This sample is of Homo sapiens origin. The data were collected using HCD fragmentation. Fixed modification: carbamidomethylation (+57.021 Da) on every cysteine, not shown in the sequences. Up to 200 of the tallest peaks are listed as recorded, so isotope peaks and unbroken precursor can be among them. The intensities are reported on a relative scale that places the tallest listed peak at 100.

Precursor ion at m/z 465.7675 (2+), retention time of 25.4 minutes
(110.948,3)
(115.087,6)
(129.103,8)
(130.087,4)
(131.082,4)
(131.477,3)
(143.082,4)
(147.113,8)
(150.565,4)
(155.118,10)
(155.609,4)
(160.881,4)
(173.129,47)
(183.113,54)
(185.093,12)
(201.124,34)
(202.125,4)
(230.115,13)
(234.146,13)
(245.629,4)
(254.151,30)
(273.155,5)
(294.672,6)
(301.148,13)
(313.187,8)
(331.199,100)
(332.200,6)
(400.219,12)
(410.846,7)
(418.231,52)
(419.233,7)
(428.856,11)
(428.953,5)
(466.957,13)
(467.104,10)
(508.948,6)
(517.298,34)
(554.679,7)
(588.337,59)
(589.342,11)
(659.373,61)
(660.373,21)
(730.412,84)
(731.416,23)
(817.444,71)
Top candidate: LSAAAVSPSK
Probability: 0.99
PTMs: none; Precursor error: +2.4 ppm; Intensity explained: 87%; From protein: Reticulon-4 (RTN4, Q9NQC3); Location: 123-132; Neutral mass: 929.520 Da; Residues whose order the peaks leave open: none
Assigned peaks: 115.087 internal AA-CO, 129.103 y1-H2O, 130.087 y1-NH3, 143.082 internal AA, 147.113 y1, 173.129 a2, 183.113 b2-H2O, 185.093 internal SP, 201.124 b2, 230.115 internal SAA, 234.146 y2, 254.151 b3-H2O, 294.672 y6(2+), 313.187 y3-H2O, 331.199 y3, 332.200 y3 isotope, 400.219 y4-H2O, 418.231 y4, 419.233 y4 isotope, 517.298 y5, 588.337 y6, 589.342 y6 isotope, 659.373 y7, 660.373 y7 isotope, 730.412 y8, 731.416 y8 isotope, 817.444 y9